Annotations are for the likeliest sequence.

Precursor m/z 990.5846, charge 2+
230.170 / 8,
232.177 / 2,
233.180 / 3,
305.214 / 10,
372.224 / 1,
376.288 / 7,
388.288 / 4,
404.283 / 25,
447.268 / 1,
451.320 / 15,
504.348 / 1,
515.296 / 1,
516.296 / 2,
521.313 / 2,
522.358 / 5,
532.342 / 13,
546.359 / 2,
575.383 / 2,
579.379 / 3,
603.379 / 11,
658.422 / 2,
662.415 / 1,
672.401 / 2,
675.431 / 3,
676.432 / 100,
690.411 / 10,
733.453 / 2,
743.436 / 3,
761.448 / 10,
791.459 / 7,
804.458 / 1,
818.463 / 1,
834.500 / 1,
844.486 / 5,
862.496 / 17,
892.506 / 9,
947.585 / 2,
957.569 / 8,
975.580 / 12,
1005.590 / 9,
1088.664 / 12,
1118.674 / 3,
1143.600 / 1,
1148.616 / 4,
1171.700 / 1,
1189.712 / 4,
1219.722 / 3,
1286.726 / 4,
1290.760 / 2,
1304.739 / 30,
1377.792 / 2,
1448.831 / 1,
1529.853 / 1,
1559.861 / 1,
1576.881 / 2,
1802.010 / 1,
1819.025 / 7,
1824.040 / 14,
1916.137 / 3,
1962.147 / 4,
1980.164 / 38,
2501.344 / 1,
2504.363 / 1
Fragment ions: 305.21 [whole tag], 376.29 [a1], 404.28 [b1], 451.32 [y1], 504.35 [a2], 522.36 [y2], 532.34 [b2], 575.38 [a3], 579.38 [y3], 603.38 [b3], 658.42 [y4-H2O], 662.42 [a4], 672.40 [b4-H2O], 676.43 [y4], 690.41 [b4], 733.45 [a5], 743.44 [b5-H2O], 761.45 [b5], 791.46 [y5], 834.50 [a6], 844.49 [b6-H2O], 862.50 [b6], 892.51 [y6], 947.59 [a7], 957.57 [b7-H2O], 975.58 [b7], 1005.59 [y7], 1088.66 [b8], 1118.67 [y8], 1171.70 [b9-H2O], 1189.71 [b9], 1219.72 [y9], 1286.73 [b10-H2O], 1290.76 [y10], 1304.74 [b10], 1377.79 [y11], 1448.83 [y12], 1529.85 [b13], 1559.86 [y13-NH3], 1576.88 [y13], 1980.16 [precursor]
Matches:
1) (tmtpro)-VQASATIITDPGAK(tmtpro) | 99%
Elemental formula: C75[13C]14H152N18[15N]4O27
Precursor error: -0.1 ppm
Intensity explained: 85%
Backbone bonds with an ion: 13 of 13
Taxon: Python bivittatus

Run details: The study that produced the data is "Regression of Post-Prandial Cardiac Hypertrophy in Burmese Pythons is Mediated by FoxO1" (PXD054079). The sample was taken from Python bivittatus. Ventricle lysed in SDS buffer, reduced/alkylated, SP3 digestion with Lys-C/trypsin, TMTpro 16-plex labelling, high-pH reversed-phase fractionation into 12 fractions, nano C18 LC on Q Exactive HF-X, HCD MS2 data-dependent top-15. The sample: material: heart ventricle tissue; mixed: pooled feeding timepoints (TMT multiplex). Protein digestion was performed with trypsin. Run on Q Exactive HF-X. The peak lists were processed by MaxQuant, which moves fragments of known charge to their 1+ m/z.